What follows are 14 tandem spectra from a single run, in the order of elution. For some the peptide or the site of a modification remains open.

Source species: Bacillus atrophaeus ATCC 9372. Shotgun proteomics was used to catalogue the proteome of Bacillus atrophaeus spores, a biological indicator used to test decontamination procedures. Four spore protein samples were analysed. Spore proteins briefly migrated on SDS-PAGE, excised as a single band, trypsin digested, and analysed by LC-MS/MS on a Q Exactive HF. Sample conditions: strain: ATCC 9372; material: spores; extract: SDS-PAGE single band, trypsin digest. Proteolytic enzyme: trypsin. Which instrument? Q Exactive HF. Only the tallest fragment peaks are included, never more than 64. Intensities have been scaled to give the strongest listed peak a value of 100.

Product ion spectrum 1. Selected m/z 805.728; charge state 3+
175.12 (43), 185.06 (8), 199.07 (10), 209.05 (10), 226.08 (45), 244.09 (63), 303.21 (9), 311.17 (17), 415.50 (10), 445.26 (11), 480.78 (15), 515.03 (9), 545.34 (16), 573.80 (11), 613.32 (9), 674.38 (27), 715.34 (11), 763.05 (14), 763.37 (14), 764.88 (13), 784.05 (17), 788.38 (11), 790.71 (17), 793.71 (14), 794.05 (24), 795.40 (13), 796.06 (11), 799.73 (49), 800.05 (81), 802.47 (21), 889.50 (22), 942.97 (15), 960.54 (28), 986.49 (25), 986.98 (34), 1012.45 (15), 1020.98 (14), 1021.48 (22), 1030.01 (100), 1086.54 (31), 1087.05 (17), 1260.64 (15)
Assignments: no assignments
Candidate sequences: no confident match

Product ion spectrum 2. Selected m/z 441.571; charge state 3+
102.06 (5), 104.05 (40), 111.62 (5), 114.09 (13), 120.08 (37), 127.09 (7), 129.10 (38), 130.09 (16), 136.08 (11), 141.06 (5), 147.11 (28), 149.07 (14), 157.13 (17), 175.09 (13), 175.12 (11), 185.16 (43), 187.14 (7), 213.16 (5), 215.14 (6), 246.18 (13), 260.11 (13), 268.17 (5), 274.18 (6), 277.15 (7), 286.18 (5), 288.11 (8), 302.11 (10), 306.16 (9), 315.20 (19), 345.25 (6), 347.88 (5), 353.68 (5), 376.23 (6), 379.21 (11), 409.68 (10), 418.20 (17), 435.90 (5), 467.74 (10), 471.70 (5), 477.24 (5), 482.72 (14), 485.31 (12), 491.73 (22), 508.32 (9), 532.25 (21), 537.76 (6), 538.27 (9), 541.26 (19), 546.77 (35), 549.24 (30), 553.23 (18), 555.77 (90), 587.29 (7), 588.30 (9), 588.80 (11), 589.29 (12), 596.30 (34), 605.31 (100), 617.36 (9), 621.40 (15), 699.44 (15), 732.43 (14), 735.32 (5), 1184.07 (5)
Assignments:
mz,ion
147.11,y1
555.77,y9++
605.31,y10++
213.16,b2
353.68,b6++
418.20,b7++
467.74,b8++
588.80,b10++
129.10,y1-H2O
130.09,y1-NH3
546.77,y9-H2O++
596.30,y10-H2O++
409.68,b7-NH3++
185.16,a2
435.90,p-NH3+++
102.06,Imm-E
589.29,b10++ iso1
Candidate sequences:
- LVGRIEEVIEK + a calcium ion in place of two protons (+37.947 Da) (site open) (0.90)
From protein: ATP synthase subunit beta (atpD, A0ABM5M1Y4) | Position in protein: 455-465

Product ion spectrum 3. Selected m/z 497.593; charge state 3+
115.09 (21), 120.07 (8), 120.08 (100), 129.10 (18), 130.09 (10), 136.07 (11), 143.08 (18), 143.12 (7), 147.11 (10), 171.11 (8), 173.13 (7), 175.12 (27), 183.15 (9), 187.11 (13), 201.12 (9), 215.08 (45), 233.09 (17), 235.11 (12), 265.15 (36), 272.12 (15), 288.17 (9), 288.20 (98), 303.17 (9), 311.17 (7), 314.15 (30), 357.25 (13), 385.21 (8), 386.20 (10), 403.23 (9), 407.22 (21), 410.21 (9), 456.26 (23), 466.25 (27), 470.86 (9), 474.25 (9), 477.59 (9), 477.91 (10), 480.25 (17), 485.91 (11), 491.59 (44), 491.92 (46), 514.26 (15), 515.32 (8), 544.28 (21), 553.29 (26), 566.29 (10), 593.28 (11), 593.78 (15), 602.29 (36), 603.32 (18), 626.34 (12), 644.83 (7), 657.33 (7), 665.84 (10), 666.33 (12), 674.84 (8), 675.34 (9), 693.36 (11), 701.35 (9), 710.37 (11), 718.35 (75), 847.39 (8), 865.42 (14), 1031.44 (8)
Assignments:
mz,ion
175.12,y1
288.20,y2
403.23,y3
407.22,y10+++
674.84,y11++
710.37,y12++
143.08,b2
272.12,b3
385.21,b4
602.29,b11++
386.20,y3-NH3
665.84,y11-H2O++
666.33,y11-NH3++
701.35,y12-H2O++
593.28,b11-H2O++
593.78,b11-NH3++
115.09,a2
491.59,p-H2O+++
491.92,p-NH3+++
675.34,y11++ iso1
Candidate sequences:
- AAELLGRPLEDLR and a calcium ion in place of two protons (+37.947 Da), position not fixed by the fragments (0.90)
From protein: Acetate kinase (ackA, A0ABN3ZCA5) | Position in protein: 189-201

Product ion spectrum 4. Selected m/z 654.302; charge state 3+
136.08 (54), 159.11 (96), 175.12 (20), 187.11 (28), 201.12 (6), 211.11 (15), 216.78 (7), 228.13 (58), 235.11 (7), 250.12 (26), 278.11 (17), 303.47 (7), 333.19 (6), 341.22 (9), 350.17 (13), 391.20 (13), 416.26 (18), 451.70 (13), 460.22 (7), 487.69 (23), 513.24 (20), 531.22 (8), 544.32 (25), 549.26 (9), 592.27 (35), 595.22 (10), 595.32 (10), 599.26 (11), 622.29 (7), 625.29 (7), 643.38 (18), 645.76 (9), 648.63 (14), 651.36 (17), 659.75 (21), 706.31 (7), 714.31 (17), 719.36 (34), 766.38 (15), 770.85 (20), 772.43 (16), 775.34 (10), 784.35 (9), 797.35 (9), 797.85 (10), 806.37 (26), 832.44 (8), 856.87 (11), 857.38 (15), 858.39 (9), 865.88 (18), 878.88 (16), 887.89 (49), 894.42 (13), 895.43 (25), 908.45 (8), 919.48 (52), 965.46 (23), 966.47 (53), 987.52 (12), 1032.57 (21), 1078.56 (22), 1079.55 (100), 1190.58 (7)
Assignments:
mz,ion
175.12,y1
416.26,y4
544.32,y5
643.38,y6
772.43,y7
987.52,y9
599.26,y11++
714.31,y13++
770.85,y14++
806.37,y15++
887.89,y16++
592.27,y16+++
625.29,y17+++
187.11,b2
350.17,b3
797.35,y15-H2O++
797.85,y15-NH3++
878.88,y16-H2O++
159.11,a2
648.63,p-NH3+++
136.08,Imm-Y
Candidate sequences:
- SVYALTEGDSQEVQAGLR + a calcium ion in place of two protons (+37.947 Da) (site open) (0.90)
From protein: Probable cytosol aminopeptidase (pepA, A0ABN3ZFQ5) | Position in protein: 152-169

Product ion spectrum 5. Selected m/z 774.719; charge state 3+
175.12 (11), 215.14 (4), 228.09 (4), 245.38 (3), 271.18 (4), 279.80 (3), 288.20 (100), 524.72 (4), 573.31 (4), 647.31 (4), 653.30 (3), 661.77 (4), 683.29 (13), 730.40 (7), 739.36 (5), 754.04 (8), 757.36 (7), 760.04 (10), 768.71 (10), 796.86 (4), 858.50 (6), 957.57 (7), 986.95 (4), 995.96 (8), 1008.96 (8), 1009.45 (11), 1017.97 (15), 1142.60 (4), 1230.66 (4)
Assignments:
mz,ion
175.12,y1
288.20,y2
730.40,y6
858.50,y7
957.57,y8
1230.66,y11
683.29,b12++
1017.97,b18++
271.18,y2-NH3
1008.96,b18-H2O++
1009.45,b18-NH3++
768.71,p-H2O+++
Candidate sequences:
- FTNLLVNHDGTDVKEVVDLR, carrying a calcium ion in place of two protons (+37.947 Da) at an undetermined site (0.40)

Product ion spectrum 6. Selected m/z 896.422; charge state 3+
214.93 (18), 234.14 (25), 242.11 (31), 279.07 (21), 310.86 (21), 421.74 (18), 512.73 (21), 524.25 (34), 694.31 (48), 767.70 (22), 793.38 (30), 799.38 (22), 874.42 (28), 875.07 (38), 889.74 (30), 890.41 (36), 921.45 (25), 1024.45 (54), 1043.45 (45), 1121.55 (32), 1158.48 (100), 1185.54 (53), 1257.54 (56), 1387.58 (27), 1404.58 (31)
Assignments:
mz,ion
793.38,y6
921.45,y7
1185.54,y9
524.25,b5
1024.45,b10
512.73,b10++
1387.58,b13
694.31,b13++
1121.55,y9-CH4SO
874.42,p-CH4SO+++
889.74,p-H2O+++
Candidate sequences:
- GTLDHSADNLYEALTYQDKVM[Oxidation]ER as its M+2 isotope (0.90)
Modifications: oxidation on M21 | Matched intensity: 44% | From protein: Oligopeptidase F (BATR1942_03410, A0ABM5LV82) | Position in protein: 114-136

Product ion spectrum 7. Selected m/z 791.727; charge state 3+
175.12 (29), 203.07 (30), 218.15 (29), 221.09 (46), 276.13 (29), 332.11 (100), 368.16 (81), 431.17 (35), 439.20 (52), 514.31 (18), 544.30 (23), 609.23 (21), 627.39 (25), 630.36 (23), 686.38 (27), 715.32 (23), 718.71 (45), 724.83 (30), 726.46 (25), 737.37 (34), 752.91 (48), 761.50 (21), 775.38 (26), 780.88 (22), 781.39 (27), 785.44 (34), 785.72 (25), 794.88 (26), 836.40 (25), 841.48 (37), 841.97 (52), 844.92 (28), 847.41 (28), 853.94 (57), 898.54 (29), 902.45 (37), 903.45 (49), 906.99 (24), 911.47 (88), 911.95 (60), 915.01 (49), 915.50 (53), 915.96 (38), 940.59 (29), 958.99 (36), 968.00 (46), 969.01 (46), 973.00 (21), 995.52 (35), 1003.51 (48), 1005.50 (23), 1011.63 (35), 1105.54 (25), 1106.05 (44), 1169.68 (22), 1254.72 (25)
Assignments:
mz,ion
218.15,y2
544.30,y5
686.38,y7
785.44,y8
898.54,y9
1011.63,y10
853.94,y17++
911.47,y18++
968.00,y19++
1003.51,y20++
737.37,y22+++
221.09,b2
368.16,b3
439.20,b4
794.88,b15++
844.92,y17-H2O++
902.45,y18-H2O++
958.99,y19-H2O++
1005.50,b20-H2O++
1105.54,b22-NH3++
785.72,p-H2O+++
276.13,internal GFA
1106.05,b22-NH3++ iso1
Candidate sequences:
- YGFALDSDGKVGNIIVAAPTQAK, carrying a calcium ion in place of two protons (+37.947 Da) at an undetermined site (0.90)
From protein: Deacylase (BATR1942_10265, A0ABM5LYL4) | Position in protein: 158-180

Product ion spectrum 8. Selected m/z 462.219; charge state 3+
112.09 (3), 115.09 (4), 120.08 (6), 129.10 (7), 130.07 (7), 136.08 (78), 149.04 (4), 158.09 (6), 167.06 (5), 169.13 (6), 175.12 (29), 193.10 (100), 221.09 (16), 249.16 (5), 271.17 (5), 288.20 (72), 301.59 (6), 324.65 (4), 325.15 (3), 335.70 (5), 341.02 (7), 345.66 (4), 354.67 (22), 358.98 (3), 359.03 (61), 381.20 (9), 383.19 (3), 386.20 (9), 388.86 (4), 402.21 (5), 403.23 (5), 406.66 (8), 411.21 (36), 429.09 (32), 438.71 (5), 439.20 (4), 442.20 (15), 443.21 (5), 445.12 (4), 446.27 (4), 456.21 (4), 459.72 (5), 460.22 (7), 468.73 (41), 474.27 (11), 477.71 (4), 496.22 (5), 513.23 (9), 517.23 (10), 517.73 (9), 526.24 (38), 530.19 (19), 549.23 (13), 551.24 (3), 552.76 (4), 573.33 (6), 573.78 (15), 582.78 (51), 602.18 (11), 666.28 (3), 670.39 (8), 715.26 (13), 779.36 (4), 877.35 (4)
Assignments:
mz,ion
175.12,y1
288.20,y2
403.23,y3
474.27,y4
573.33,y5
670.39,y6
335.70,y6++
468.73,y8++
526.24,y9++
582.78,y10++
388.86,y10+++
443.21,y11+++
221.09,b2
602.18,b5
715.26,b6
158.09,y1-NH3
271.17,y2-NH3
386.20,y3-NH3
459.72,y8-H2O++
460.22,y8-NH3++
517.23,y9-H2O++
517.73,y9-NH3++
573.78,y10-H2O++
193.10,a2
383.19,internal PVAD
112.09,Imm-R-NH3
136.08,Imm-Y
Candidate sequences:
- GYLDDIPVADIR plus a calcium ion in place of two protons (+37.947 Da), site not determined (0.90)
From protein: ATP synthase subunit alpha (atpA, A0ABM5M297) | Position in protein: 443-454

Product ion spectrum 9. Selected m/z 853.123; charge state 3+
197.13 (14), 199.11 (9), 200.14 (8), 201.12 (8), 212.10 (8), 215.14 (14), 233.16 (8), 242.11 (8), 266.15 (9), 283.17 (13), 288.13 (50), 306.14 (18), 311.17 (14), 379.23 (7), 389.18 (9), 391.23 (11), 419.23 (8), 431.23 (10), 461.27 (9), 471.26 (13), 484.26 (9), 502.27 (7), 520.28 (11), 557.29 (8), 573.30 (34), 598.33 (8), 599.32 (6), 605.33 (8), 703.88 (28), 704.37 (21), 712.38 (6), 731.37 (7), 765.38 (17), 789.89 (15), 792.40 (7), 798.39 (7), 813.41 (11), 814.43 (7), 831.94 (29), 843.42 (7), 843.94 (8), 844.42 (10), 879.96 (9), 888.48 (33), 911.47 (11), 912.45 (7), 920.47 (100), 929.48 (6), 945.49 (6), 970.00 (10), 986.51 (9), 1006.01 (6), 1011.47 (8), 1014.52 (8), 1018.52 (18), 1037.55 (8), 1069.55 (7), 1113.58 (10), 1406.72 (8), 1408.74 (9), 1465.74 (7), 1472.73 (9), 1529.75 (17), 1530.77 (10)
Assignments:
mz,ion
461.27,y4
598.33,y5
929.48,y8
1472.73,y13
765.38,y14++
920.47,y18++
970.00,y19++
1018.52,y20++
306.14,b3
419.23,b4
520.28,b5
911.47,y8-H2O
912.45,y8-NH3
888.48,y18-CH4SO++
288.13,b3-H2O
502.27,b5-H2O
599.32,b6-H2O
391.23,a4
212.10,internal PGG
311.17,internal VPGG
Candidate sequences:
- ASFITPVPGGVGPMTITM[Oxidation]LAHNTVK as its M+2 isotope (0.90)
Modifications: oxidation on M18 | Matched intensity: 43% | From protein: Bifunctional protein FolD (folD, A0ABN3ZBN6) | Position in protein: 252-276

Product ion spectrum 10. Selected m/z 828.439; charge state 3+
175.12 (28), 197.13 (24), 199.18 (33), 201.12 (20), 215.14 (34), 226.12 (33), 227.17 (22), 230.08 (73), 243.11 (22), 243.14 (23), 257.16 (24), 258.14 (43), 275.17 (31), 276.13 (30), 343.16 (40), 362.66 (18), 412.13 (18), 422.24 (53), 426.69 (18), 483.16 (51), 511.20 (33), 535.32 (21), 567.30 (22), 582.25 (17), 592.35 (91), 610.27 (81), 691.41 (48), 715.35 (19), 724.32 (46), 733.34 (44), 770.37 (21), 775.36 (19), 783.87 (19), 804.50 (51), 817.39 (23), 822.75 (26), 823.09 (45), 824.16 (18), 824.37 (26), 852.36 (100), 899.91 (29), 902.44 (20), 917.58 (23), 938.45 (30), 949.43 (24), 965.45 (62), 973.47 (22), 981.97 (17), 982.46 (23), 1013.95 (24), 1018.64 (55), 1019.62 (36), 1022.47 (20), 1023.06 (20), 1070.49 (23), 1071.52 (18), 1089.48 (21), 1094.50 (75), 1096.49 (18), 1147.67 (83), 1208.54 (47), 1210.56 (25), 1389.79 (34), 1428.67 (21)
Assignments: no assignments
Candidate sequences: no reliable match

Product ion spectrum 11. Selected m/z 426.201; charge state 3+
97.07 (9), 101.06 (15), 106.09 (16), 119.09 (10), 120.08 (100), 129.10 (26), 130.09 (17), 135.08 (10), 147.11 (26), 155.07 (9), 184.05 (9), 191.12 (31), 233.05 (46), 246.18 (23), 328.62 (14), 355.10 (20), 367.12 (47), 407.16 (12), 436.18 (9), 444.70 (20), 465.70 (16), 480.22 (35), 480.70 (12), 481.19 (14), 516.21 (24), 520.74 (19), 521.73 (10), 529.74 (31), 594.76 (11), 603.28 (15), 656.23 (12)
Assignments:
mz,ion
147.11,y1
246.18,y2
444.70,y7++
529.74,y9++
603.28,y10++
656.23,b6
129.10,y1-H2O
130.09,y1-NH3
436.18,y7-NH3++
520.74,y9-H2O++
594.76,y10-NH3++
191.12,a2
120.08,Imm-F
Candidate sequences:
- AFGIDNLFDVK plus a calcium ion in place of two protons (+37.947 Da), site not determined (0.90)
From protein: Protein translocase subunit SecA (secA, A0ABM5M1H7) | Position in protein: 272-282

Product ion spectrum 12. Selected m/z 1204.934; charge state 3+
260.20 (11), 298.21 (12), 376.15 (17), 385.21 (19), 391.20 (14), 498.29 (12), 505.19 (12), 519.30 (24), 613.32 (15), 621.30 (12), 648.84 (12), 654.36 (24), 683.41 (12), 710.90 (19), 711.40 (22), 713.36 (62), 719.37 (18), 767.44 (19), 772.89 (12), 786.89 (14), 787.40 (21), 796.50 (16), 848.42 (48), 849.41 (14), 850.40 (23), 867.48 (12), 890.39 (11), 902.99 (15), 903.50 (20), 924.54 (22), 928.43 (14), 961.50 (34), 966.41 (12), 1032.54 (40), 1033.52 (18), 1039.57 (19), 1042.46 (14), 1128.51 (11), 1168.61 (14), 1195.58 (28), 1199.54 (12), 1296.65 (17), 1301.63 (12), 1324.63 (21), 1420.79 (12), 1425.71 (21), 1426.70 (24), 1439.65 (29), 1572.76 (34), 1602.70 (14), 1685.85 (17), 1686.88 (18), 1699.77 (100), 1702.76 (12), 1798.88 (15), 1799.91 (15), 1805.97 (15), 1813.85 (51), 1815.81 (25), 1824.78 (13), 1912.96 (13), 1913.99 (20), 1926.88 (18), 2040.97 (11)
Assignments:
mz,ion
260.20,y2
519.30,y4
719.37,y6
848.42,y7
961.50,y8
1032.54,y9
1324.63,y11
1439.65,y12
1602.70,y13
1699.77,y14
850.40,y14++
1813.85,y15
1926.88,y16
298.21,b3
498.29,b5
683.41,b7
796.50,b8
924.54,b9
1039.57,b10
1168.61,b11
613.32,b12++
648.84,b13++
1425.71,b14
713.36,b14++
786.89,b15++
1685.85,b16
1912.96,b18
376.15,internal PYD
385.21,internal AIEA
505.19,internal PYDE
787.40,b15++ iso1
1426.70,b14 iso1
Candidate sequences:
- IAIEAGKIQDEGAEFIINPYDEYAIEEAMQLK as its M+1 isotope (0.95)
Modifications: none | Matched intensity: 60% | From protein: Electron transfer flavoprotein subunit beta (BATR1942_12025, A0ABM5LZL8) | Position in protein: 17-48

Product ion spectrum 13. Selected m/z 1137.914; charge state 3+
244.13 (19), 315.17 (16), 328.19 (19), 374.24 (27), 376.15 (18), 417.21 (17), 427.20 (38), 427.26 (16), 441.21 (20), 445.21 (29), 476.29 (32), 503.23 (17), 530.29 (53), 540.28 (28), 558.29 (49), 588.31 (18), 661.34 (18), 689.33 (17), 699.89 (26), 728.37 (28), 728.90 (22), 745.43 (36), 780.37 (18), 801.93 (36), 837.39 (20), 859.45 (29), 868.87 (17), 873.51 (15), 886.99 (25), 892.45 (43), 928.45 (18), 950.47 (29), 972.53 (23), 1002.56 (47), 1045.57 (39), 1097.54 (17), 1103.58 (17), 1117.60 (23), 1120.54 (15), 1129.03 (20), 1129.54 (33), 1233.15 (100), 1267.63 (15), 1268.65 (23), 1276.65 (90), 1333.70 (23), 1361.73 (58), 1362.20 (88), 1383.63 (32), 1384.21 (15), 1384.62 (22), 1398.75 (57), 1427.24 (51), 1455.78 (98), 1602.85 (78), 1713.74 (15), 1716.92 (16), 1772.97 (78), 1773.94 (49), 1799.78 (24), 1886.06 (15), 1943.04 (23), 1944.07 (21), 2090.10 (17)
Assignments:
mz,ion
374.24,y4
745.43,y8
873.51,y9
1002.56,y10
1117.60,y11
1398.75,y14
699.89,y14++
1455.78,y15
1602.85,y16
801.93,y16++
1772.97,y18
886.99,y18++
1886.06,y19
1943.04,y20
2090.10,y21
1045.57,y21++
1233.15,y24++
1276.65,y25++
1361.73,y27++
1427.24,y28++
244.13,b3
445.21,b6
558.29,b7
689.33,b8
859.45,b10
1267.63,y25-H2O++
427.20,b6-H2O
540.28,b7-H2O
928.45,b11-H2O
417.21,a6
530.29,a7
661.34,a8
315.17,internal EKG
376.15,internal PYD
Candidate sequences:
- SGVSGGIMGISPYDFGIGIFGPALDEKGNSIAGVK as its M+1 isotope (0.99)
Modifications: none | Matched intensity: 63% | From protein: Glutaminase (glsA, A0ABM5LVY8) | Position in protein: 261-295

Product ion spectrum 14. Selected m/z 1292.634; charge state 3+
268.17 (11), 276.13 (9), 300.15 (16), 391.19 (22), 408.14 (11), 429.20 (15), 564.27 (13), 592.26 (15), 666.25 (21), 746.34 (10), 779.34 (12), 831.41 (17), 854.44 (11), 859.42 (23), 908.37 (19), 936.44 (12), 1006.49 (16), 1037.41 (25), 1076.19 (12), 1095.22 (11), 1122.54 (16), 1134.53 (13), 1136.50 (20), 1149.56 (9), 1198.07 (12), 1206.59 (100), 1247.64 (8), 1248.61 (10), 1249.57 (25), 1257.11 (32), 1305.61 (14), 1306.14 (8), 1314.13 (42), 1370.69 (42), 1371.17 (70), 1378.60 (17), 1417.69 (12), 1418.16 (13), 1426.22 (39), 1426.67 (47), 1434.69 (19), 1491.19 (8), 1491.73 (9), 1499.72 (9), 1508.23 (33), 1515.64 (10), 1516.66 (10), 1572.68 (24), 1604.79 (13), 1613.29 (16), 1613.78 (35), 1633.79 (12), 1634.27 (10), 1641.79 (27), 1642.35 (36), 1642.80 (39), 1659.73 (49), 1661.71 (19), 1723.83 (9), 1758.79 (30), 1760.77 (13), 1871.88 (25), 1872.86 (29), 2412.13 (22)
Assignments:
mz,ion
391.19,y3
666.25,y5
779.34,y6
908.37,y7
1037.41,y8
1136.50,y9
1249.57,y10
1378.60,y11
1572.68,y13
1659.73,y14
1758.79,y15
1871.88,y16
936.44,y16++
1122.54,y20++
2412.13,y22
1206.59,y22++
1257.11,y23++
1314.13,y24++
1370.69,y25++
1434.69,y26++
1508.23,y27++
1613.29,y29++
1641.79,y30++
300.15,b3
429.20,b4
592.26,b5
746.34,b7
859.42,b8
1006.49,b9
1134.53,b10
1247.64,b11
1149.56,y21-NH3++
1198.07,y22-NH3++
1248.61,y23-NH3++
1305.61,y24-NH3++
1499.72,y27-NH3++
1604.79,y29-NH3++
1613.78,b15-NH3
564.27,a5
268.17,internal GPI
276.13,internal FQ
408.14,internal DEY
Candidate sequences:
- LADEYGPIFQLNTPAGTTIIVSGHELVEEIC[Carbamidomethyl]DESR as its M+2 isotope (0.99)
Modifications: carbamidomethylation on C31 | Matched intensity: 67% | From protein: Bifunctional cytochrome P450/NADPH--P450 reductase (BATR1942_01195, A0ABN3Z921) | Position in protein: 34-68